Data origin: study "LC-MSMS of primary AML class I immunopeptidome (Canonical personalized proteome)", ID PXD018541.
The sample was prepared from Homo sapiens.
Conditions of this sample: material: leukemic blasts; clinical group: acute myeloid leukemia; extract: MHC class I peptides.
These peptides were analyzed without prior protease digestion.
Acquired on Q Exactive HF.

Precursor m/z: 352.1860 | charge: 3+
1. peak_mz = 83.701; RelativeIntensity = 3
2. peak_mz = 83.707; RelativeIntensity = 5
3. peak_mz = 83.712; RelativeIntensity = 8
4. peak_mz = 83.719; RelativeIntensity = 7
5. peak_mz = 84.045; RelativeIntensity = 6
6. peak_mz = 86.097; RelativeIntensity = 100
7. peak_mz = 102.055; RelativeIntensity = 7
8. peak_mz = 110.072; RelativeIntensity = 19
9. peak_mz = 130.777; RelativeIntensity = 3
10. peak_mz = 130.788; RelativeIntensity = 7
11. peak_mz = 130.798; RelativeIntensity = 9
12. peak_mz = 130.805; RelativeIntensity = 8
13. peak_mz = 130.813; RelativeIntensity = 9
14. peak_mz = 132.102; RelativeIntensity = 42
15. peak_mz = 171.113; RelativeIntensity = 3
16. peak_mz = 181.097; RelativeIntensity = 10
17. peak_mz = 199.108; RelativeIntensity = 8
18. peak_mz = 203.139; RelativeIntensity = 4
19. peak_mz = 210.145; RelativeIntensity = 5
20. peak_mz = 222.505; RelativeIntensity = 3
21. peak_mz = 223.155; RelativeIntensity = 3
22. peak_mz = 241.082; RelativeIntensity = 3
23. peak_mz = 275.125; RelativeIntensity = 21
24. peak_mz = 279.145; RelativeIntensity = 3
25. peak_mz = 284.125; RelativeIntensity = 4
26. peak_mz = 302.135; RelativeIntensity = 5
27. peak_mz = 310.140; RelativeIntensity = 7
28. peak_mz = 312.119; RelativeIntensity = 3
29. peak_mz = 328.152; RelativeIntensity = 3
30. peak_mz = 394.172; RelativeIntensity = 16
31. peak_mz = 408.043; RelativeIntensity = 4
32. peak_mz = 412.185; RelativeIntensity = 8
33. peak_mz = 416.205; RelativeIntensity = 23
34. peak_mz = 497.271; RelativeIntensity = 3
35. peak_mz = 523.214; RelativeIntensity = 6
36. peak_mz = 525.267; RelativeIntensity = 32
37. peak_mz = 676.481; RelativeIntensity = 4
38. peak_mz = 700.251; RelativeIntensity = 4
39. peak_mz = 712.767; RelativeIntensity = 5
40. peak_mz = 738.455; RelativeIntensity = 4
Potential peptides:
1. HHHLPTEAL (0.99)
Modified residues: none
Chemical formula: C47H71N15O13
Monoisotopic mass: 1053.5356 Da
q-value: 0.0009
Protein match: Host cell factor 1 (HCFC1, P51610)
Protein positions: 1709-1717
Species: Homo sapiens
Residues whose order the peaks leave open: P5-E7
Annotation: E-H2O immonium = 84.045, L/I immonium = 86.097, E immonium = 102.055, H immonium = 110.072, y_1 = 132.102, internal PT-CO = 171.113, internal PT-H2O = 181.097, internal PT = 199.108, y_2 = 203.139, b_2 = 275.125, internal TEA-H2O = 284.125, internal TEA = 302.135, internal PTE-H2O = 310.140, internal PTE = 328.152, b_3-H2O = 394.172, b_3 = 412.185, a_4 = 497.271, b_4 = 525.267